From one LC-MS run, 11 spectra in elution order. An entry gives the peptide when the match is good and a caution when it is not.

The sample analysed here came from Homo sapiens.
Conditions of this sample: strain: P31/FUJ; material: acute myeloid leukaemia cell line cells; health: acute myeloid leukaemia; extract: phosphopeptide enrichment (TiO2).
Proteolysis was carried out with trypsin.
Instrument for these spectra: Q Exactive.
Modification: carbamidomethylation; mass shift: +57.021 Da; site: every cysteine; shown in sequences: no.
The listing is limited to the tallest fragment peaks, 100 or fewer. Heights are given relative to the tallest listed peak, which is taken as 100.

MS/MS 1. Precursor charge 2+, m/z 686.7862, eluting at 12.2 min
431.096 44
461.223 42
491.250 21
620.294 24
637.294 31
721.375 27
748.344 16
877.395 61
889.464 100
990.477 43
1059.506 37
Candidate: SQS(+79.97)IEQESQEK
Confidence in the match: possible, 60%
Also possible: S(+79.97)QSIEQESQEK [unlikely, 35%]
Same sequence; the site is what is uncertain.
Protein match: Pre-mRNA-splicing factor 38B (PRPF38B, Q5VTL8) | Residues: 527-537
Identified fragments for the first candidate: y4+ = 491.25 | y5+ = 620.29 | y6+ = 748.34 | y7+ = 877.40 | y8+ = 990.48 | y9-H3PO4+ = 1059.51

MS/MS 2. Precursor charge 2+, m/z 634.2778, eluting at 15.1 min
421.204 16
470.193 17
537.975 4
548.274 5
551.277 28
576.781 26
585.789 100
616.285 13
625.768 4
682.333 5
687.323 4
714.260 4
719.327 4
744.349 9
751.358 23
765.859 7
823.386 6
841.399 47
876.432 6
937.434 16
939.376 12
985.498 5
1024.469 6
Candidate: unassigned

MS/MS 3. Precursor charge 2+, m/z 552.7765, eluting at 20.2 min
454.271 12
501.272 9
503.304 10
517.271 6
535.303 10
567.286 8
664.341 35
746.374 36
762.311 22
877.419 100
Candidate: NIMTQNVER
Confidence in the match: probable, 90%
Mods: none | Error: -0.8 ppm | Protein match: Vesicle-associated membrane protein 8 (VAMP8, Q9BV40) | Residues: 25-33
Identified fragments: y4+ = 517.27 | y6+ = 746.37 | y7+ = 877.42

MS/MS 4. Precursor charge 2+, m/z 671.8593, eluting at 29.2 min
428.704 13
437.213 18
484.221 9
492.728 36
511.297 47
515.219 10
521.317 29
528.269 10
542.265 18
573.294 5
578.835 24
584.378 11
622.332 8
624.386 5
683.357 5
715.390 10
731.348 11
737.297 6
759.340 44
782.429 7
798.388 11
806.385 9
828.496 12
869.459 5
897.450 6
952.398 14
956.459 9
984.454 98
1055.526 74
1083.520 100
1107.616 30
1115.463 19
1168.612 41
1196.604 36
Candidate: ADDGRPFPQVIK
Confidence in the match: probable, 95%
Mods: none | Error: -0.0 ppm | Protein match: Fructose-bisphosphate aldolase A (ALDOA, P04075) | Residues: 88-99
Identified fragments: y5+ = 584.38 | y7+ = 828.50 | y9++ = 521.32 | y10++ = 578.84 | b5+ = 515.22 | b7+ = 759.34 | b8++ = 428.70 | b9+ = 984.45 | b9++ = 492.73 | b10+ = 1083.52 | b10++ = 542.27 | b11+ = 1196.60 | b9-NH3++ = 484.22 | a7+ = 731.35 | a9+ = 956.46 | a10+ = 1055.53 | a11+ = 1168.61

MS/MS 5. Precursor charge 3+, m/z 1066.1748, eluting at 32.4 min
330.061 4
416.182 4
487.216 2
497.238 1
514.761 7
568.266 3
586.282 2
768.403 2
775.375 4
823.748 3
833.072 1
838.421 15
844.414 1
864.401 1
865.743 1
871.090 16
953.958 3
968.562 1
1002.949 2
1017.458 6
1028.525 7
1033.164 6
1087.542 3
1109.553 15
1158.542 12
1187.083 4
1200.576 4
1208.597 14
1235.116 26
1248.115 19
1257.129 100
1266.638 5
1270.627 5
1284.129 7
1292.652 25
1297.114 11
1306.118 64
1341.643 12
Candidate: GTQEVAPPTPLTPTSHTANTS(+79.97)PRPVSGMER
Confidence in the match: likely, 65%
Also possible: GTQEVAPPTPLTPTS(+79.97)HTANTSPRPVSGMER [unlikely, 10%]; GTQEVAPPTPLTPTSHT(+79.97)ANTSPRPVSGMER [unlikely, 5%]
Same sequence; the site is what is uncertain.
Identified fragments for the first candidate: y7+ = 775.38 | y9+ = 1028.53 | y18++ = 1002.95 | y21++ = 1158.54 | y24++ = 1306.12 | y25++ = 1341.64 | b6+ = 586.28 | y18-H3PO4++ = 953.96 | y21-H3PO4++ = 1109.55 | y23-H3PO4++ = 1208.60 | y24-H3PO4++ = 1257.13 | y24-H2O++ = 1297.11 | y25-H3PO4++ = 1292.65 | b5-H2O+ = 497.24 | b6-H2O+ = 568.27 | b9-NH3+ = 864.40

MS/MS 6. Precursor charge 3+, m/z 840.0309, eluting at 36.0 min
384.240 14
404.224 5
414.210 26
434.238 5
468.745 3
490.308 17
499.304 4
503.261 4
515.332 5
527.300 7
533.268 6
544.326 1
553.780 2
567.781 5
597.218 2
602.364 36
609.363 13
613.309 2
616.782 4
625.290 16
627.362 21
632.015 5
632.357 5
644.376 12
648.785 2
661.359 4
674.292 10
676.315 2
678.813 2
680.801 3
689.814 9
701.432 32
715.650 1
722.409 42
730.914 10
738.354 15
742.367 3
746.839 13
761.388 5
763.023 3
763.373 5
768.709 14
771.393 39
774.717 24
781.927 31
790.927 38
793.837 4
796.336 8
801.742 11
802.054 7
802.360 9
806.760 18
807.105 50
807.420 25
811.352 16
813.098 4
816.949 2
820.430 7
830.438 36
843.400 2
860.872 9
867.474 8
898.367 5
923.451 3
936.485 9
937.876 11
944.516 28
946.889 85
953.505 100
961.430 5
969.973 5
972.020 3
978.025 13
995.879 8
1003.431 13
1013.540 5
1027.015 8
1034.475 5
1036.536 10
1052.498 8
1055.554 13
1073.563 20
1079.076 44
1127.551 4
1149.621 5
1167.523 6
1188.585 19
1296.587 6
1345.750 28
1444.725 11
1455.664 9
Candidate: VQRPKEES(+79.97)S(+79.97)EDENEVSNILR
Confidence in the match: probable, 90%
Mods: phosphorylation on S8 and phosphorylation on S9 | Error: -3.1 ppm | Protein match: OTU domain-containing protein 4 (OTUD4, Q01804) | Residues: 1016-1035
Identified fragments: y4+ = 515.33 | y5+ = 602.36 | y6+ = 701.43 | y8+ = 944.52 | y9+ = 1073.56 | y10+ = 1188.59 | b3+ = 384.24 | b7+ = 867.47 | b7++ = 434.24 | b8+ = 1034.48 | y9-H2O+ = 1055.55 | b8-H3PO4+ = 936.49 | b8-H3PO4++ = 468.75 | b11-H3PO4++ = 674.29

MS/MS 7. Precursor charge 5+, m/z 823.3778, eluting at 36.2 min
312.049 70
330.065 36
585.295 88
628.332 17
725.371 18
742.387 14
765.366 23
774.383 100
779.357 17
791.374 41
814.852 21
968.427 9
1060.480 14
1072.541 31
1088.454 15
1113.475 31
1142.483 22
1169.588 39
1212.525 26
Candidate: no confident match

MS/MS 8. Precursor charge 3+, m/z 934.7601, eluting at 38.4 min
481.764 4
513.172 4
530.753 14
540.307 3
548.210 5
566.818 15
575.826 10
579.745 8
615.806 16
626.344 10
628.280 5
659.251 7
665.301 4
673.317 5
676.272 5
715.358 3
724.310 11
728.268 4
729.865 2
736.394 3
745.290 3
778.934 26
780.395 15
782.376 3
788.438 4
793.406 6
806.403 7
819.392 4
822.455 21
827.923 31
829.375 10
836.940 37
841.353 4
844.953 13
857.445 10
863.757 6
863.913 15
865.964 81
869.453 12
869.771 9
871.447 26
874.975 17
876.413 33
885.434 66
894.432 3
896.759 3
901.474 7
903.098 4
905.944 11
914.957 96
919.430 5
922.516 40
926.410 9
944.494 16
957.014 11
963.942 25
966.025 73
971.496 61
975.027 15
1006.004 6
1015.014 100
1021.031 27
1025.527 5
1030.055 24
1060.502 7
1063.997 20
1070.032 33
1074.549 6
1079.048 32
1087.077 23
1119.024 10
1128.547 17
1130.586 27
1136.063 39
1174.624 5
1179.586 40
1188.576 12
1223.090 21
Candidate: AGMSSNQSISSPVLDAVPRT(+79.97)PS(+79.97)RER
Confidence in the match: confident, 99%
Mods: phosphorylation on T20 and phosphorylation on S22 | Error: +0.6 ppm | Protein match: Serine/arginine repetitive matrix protein 2 (SRRM2, Q9UQ35) | Residues: 1394-1418
Identified fragments: y5+ = 724.31 | y8++ = 579.75 | y16++ = 963.94 | y18++ = 1064.00 | b6+ = 548.21 | b7+ = 676.27 | y8-H3PO4+ = 1060.50 | y8-H3PO4++ = 530.75 | y10-H3PO4++ = 615.81 | y11-H3PO4++ = 673.32 | y12-H3PO4++ = 729.87 | y14-H3PO4++ = 827.92 | y15-H3PO4++ = 871.45 | y16-H3PO4++ = 914.96 | y17-H3PO4++ = 971.50 | y18-H3PO4++ = 1015.01 | y19-H3PO4++ = 1079.05 | y19-H2O++ = 1119.02 | y20-H3PO4++ = 1136.06 | y21-H3PO4++ = 1179.59 | y22-H3PO4++ = 1223.09 | b7-NH3+ = 659.25 | b8-H2O+ = 745.29

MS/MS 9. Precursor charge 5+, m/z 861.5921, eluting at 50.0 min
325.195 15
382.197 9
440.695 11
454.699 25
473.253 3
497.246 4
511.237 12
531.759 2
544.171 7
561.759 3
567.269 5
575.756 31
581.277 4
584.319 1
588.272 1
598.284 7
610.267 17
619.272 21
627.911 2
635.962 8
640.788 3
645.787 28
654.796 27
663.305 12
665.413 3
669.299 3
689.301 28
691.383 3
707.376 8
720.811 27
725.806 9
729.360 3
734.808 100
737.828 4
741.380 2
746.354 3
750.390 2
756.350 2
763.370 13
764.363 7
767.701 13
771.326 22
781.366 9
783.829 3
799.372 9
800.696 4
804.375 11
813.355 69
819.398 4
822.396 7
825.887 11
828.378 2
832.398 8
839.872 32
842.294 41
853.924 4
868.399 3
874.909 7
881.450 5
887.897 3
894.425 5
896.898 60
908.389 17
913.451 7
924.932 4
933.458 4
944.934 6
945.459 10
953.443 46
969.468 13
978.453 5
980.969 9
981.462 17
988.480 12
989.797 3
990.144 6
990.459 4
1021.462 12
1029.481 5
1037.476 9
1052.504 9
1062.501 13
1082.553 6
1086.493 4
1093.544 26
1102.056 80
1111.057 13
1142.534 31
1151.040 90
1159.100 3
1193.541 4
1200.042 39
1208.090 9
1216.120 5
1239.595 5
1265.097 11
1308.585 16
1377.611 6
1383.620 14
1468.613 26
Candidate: DREGPTDHLESACPLNLPLQNNHTAADMYLS(+79.97)PVRS(+79.97)PK
Confidence in the match: likely, 75%
Also possible: DREGPTDHLESACPLNLPLQNNHTAADMY(+79.97)LSPVRS(+79.97)PK [unlikely, 15%]
Same sequence; the site is what is uncertain.
Protein match: Retinoblastoma-associated protein (RB1, P06400) | Residues: 578-614
Identified fragments for the first candidate: y4+ = 567.27 | y6++ = 382.20 | y10++ = 669.30 | y20++ = 1200.04 | b7+ = 771.33 | b8+ = 908.39 | b8++ = 454.70 | b9+ = 1021.46 | b9++ = 511.24 | b10++ = 575.76 | b11++ = 619.27 | b12+ = 1308.59 | b12++ = 654.80 | b13+ = 1468.61 | b13++ = 734.81 | b15++ = 839.87 | b16++ = 896.90 | b17++ = 953.44 | b17+++ = 635.96 | b27+++ = 989.80 | y6-H3PO4+ = 665.41 | y6-NH3+ = 746.35 | y7-H3PO4+ = 832.40 | y8-H3PO4++ = 473.25 | y10-H3PO4+ = 1239.60 | y14-H3PO4++ = 799.37 | y16-H3PO4++ = 924.93 | y20-H3PO4++ = 1151.04 | b11-H2O++ = 610.27 | b12-H2O++ = 645.79 | b13-H2O++ = 725.81 | b16-H2O++ = 887.90 | b17-NH3++ = 944.93

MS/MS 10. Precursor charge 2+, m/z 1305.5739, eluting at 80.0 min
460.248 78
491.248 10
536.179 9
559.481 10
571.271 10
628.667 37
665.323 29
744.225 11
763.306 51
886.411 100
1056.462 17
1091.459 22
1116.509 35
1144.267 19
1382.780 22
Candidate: (-17.03)-QGS(+79.97)SLNLFEDVQITEPEAEPESK
Confidence in the match: possible, 50%
Also possible: (-17.03)-QGSS(+79.97)LNLFEDVQITEPEAEPESK [possible, 40%]
Same sequence; the site is what is uncertain.
Protein match: Rab11 family-interacting protein 1 (RAB11FIP1, Q6WKZ4) | Residues: 498-520
Identified fragments for the first candidate: y4+ = 460.25 | y8+ = 886.41 | y10+ = 1116.51 | b5+ = 536.18 | b7+ = 763.31 | y5-H2O+ = 571.27 | b7-H3PO4+ = 665.32 | b10-H3PO4+ = 1056.46

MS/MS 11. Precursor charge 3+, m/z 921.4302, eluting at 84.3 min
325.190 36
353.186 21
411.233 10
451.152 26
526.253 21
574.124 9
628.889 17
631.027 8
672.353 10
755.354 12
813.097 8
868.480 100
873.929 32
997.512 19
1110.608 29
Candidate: SS(+79.97)PVPEM(+15.99)LEESQELLEPVVDDVPK
Confidence in the match: possible, 45%
Also possible: S(+79.97)SPVPEM(+15.99)LEESQELLEPVVDDVPK [unlikely, 10%]
Same sequence; the site is what is uncertain.
Identified fragments for the first candidate: y6+ = 672.35 | y8+ = 868.48 | y9+ = 997.51 | y10+ = 1110.61 | b4+ = 451.15 | b4-H3PO4+ = 353.19